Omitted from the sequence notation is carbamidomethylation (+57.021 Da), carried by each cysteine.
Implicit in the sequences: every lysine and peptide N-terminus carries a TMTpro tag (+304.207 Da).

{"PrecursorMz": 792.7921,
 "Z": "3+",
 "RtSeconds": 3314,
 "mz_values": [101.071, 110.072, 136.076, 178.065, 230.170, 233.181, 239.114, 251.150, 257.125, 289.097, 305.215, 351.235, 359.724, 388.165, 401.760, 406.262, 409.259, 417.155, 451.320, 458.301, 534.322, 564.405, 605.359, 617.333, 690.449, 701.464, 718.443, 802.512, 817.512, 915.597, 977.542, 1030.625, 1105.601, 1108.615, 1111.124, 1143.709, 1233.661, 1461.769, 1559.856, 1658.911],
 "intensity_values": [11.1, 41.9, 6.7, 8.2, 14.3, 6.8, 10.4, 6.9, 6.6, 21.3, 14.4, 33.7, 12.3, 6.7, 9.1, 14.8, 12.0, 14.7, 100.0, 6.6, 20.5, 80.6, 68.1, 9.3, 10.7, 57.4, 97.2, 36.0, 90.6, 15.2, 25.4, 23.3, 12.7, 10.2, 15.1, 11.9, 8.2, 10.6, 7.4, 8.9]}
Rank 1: TQAIVCQQLDLTHLK (0.99)
Modified residues: only the fixed ones | Chemical formula: C92[13C]14H180N24[15N]4O30S | Matched intensity: 90% | Protein: ATP-binding cassette sub-family E member 1 (ABCE1, P61221) | Location: 196-210 | Protein's organism: Homo sapiens
Labelled peaks:
* 451.320 = y1
* 564.405 = y2
* 701.464 = y3
* 351.235 = y3++
* 802.512 = y4
* 401.760 = y4++
* 915.597 = y5
* 458.301 = y5++
* 1030.625 = y6
* 1143.709 = y7
* 1559.856 = y10
* 1658.911 = y11
* 406.262 = b1
* 534.322 = b2
* 605.359 = b3
* 718.443 = b4
* 817.512 = b5
* 977.542 = b6
* 1105.601 = b7
* 1233.661 = b8
* 1461.769 = b10
* 690.449 = a4
* 239.114 = int(TH)
* 251.150 = int(HL)
* 257.125 = int(QQ)
* 289.097 = int(CQ)
* 388.165 = int(VCQ)
* 417.155 = int(CQQ)
* 101.071 = imm Q
* 110.072 = imm H
* 305.215 = tag ion

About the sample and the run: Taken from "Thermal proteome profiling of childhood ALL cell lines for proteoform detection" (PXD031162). Organism(s): Homo sapiens. Cells heated 3 min at 8 temperatures (41–63 °C), freeze-thaw lysis, soluble fraction digested with Lys-C/trypsin, TMTpro 16-plex labeled (two cell lines per set), HiRIEF fractionation (pI 3-10), nanoLC C18 on Q Exactive HF, DDA top5 HCD. Experimental condition: material: cells; health: childhood B cell precursor acute lymphoblastic leukemia; extract: soluble protein after heat treatment; fraction: 55. Proteolysis was carried out with trypsin. Instrument: Q Exactive HF; fragmentation: HCD.